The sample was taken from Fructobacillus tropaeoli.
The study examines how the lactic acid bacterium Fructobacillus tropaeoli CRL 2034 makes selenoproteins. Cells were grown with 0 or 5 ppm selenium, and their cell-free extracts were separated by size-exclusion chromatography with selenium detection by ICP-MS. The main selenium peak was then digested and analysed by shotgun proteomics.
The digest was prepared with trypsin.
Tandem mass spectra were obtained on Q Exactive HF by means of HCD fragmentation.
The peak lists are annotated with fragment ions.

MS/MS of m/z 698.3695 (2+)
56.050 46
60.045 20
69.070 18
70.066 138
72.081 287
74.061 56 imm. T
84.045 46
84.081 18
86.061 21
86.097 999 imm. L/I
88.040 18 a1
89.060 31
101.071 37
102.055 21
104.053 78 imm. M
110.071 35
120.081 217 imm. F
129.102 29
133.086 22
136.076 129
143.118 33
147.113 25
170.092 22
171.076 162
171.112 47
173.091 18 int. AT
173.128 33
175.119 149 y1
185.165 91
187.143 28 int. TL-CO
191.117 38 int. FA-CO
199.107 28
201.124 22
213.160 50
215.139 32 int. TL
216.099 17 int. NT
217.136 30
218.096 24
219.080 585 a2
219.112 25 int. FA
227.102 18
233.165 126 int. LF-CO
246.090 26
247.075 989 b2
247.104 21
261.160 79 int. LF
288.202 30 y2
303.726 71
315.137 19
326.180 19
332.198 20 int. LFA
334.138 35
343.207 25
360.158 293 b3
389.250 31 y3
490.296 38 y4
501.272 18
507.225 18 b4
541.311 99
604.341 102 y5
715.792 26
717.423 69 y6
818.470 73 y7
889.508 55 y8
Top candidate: DMLFATLNTTIR
Confidence: confident, 99%
Chemical formula: C61H102N16O19S; Calculated mass: 1394.7228 Da; Cleavages seen: 10 of 11